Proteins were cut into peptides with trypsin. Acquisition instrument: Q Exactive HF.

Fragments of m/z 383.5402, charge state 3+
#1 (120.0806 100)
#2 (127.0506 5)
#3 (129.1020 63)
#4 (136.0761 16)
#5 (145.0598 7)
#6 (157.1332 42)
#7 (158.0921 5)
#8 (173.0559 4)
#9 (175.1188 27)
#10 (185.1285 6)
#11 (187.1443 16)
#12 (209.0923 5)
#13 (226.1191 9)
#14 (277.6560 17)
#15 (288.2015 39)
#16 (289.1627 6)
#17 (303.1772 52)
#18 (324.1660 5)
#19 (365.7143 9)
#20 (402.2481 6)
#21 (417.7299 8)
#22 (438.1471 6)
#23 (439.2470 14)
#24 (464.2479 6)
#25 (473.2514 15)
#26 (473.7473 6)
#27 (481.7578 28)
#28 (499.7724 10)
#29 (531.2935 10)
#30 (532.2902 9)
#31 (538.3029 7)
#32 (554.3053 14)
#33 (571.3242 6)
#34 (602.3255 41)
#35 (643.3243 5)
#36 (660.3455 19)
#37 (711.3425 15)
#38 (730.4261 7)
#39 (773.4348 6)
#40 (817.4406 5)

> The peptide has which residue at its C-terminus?
Arginine, i.e. R.

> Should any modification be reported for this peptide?
No, there is none to report.

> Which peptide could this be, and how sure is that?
{"DGVFKAELNR": "high, 99%"}

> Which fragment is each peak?
imm(F) = 120.0806 | a2 = 145.0598 | y1-NH3 = 158.0921 | b2 = 173.0559 | y1 = 175.1188 | y2 = 289.1627 | y6++ = 365.7143 | y3 = 402.2481 | y7++ = 439.2470 | y4 = 531.2935 | y5 = 602.3255 | y6 = 730.4261

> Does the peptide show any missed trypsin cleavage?
1 altogether: after K5.

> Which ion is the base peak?
The ion observed at m/z 120.0806 is imm(F). It represents the immonium ion of phenylalanine.

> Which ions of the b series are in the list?
b2.